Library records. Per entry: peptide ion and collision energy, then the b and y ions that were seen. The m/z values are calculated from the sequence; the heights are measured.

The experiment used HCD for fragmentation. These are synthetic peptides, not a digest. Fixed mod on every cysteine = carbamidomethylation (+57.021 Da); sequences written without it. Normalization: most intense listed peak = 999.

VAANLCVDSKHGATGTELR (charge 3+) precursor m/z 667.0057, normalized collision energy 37
171.1128  57 (b(2));
175.1190  252 (y(1));
242.1499  70 (b(3));
288.2030  274 (y(2));
356.1928  145 (b(4));
471.2436  205 (y(9)(2+));
518.2933  57 (y(4));
575.3148  151 (y(5));
578.8071  96 (y(11)(2+));
636.3206  174 (y(12)(2+));
676.3624  173 (y(6));
685.8548  147 (y(13)(2+));
747.3995  164 (y(7));
765.8701  468 (y(14)(2+));
804.4210  999 (y(8));
822.4121  306 (y(15)(2+));
941.4799  979 (y(9));
1069.5748  111 (y(10));
1156.6069  193 (y(11));
1271.6339  221 (y(12));
1530.7329  70 (y(14))

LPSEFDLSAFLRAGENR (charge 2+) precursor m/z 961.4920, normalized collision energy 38
175.1190  397 (y(1));
211.1441  155 (b(2));
289.1619  510 (y(2));
298.1761  108 (b(3));
427.2187  128 (b(4));
475.2259  95 (y(4));
546.2631  224 (y(5));
560.7965  44 (y(10)(2+));
617.3386  999 (y(11)(2+));
674.8521  61 (y(12)(2+));
689.3141  156 (b(6));
748.3862  210 (y(13)(2+));
812.9075  73 (y(14)(2+));
856.4235  112 (y(15)(2+));
904.9500  350 (y(16)(2+));
1120.5858  39 (y(10));
1233.6698  45 (y(11));
1348.6968  36 (y(12));
1376.7208  32 (b(12));
1495.7653  41 (y(13));
1633.8220  38 (b(15))

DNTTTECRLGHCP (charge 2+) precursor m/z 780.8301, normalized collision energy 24
276.1013  193 (y(2));
413.1602  29 (y(3));
470.1816  42 (y(4));
643.2831  113 (b(11)(2+));
666.2952  85 (y(11)(2+));
723.2985  999 (b(12)(2+));
1028.4401  52 (y(8));
1091.4786  37 (b(9));
1129.4877  72 (y(9));
1148.5001  61 (b(10));
1285.5590  94 (b(11))